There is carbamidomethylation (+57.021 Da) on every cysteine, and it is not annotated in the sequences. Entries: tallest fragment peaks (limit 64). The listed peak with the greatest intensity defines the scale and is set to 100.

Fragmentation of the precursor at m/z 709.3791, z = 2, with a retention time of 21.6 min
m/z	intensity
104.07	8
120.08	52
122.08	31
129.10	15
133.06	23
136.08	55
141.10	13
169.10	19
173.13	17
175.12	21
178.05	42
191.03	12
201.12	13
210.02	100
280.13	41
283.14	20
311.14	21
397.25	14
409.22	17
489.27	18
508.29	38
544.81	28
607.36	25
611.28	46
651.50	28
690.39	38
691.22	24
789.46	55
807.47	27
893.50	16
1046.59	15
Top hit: VTHAVVTVPAYFN (confidence 0.99)
Modified residues: none
Formula: C67H100N16O18
Mass error: +2.5 ppm
Intensity explained: 58%
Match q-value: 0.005
Observed mass: 1416.744 Da
Termini: one end was not made by the enzyme
Order taken from the database: V1-T2, H3-A4, T7-V8, P9-Y11
Ions assigned:
104.07	8	none
120.08	52	Imm-F
122.08	31	none
129.10	15	none
133.06	23	y(1)
136.08	55	Imm-Y
141.10	13	int. PA-CO
169.10	19	int. PA
173.13	17	a(2)
175.12	21	none
178.05	42	none
191.03	12	none
201.12	13	b(2)
210.02	100	none
280.13	41	y(2)
283.14	20	int. YF-CO
311.14	21	int. YF
397.25	14	none
409.22	17	b(4)
489.27	18	none
508.29	38	b(5)
544.81	28	none
607.36	25	b(6)
611.28	46	y(5)
651.50	28	none
690.39	38	b(7)-H2O
691.22	24	none
789.46	55	b(8)-H2O
807.47	27	b(8)
893.50	16	none
1046.59	15	none

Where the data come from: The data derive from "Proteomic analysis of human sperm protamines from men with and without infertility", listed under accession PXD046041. Sample: Homo sapiens. The study assesses protamine isoforms and post-translational modifications in human sperm to find how they differ in infertile men with reduced sperm motility or low sperm count. Sperm from fertile normozoospermic men, infertile asthenozoospermic men and infertile oligoasthenoteratozoospermic men were analysed by top-down and bottom-up LC-MS. These bottom-up runs digest gel-isolated protamine bands with trypsin, chymotrypsin or elastase. Experimental condition: material: sperm; extract: acid-extracted protamines, gel bands of protamine 1 and 2. Digest: trypsin. Source instrument: Orbitrap Fusion Lumos.